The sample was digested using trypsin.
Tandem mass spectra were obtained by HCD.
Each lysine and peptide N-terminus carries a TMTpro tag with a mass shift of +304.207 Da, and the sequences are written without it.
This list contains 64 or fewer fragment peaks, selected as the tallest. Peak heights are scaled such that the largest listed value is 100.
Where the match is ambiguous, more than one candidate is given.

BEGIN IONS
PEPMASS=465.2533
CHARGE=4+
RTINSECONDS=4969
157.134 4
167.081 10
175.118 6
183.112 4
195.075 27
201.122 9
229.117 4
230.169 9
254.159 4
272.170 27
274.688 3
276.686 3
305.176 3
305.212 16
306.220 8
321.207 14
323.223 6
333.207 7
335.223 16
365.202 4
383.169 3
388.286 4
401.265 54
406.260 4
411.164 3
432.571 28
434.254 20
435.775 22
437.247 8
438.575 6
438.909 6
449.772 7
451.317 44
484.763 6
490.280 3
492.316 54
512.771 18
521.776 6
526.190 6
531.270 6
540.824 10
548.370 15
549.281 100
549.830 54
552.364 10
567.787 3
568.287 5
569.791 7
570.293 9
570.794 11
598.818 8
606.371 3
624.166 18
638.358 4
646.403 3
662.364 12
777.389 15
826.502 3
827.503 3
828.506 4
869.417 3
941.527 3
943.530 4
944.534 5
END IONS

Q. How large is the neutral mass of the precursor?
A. That works out to 1856.984 Da: (m/z − 1.00728) × 4.

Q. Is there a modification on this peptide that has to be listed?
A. Yes, the peptide is modified: phosphorylation on S6.

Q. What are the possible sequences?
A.
#1 EDLDLS(+79.97)PRPK 0.99

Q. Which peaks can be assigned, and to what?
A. 201.12 (int(DL-CO)), 229.12 (int(DL)), 254.16 (int(PR)), 274.69 (y2++), 305.21 (cleaved tag), 401.27 (y4++), 406.26 (a1), 434.25 (b1), 435.78 (y5-H3PO4++), 451.32 (y1), 484.76 (y5++), 492.32 (y6-H3PO4++), 531.27 (b2-H2O), 548.37 (y2), 549.28 (b2), 549.83 (y7-H3PO4++), 598.82 (y7++), 606.37 (y8-H3PO4++), 662.36 (b3), 777.39 (b4)

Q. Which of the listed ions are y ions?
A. y1, y2, y4, y5 and y7.

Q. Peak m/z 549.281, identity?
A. m/z 549.281 = b2; the first 2 residues (ED), charge 1+.

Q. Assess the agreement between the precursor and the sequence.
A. The computed m/z is 465.2546; the error is therefore -2.9 ppm.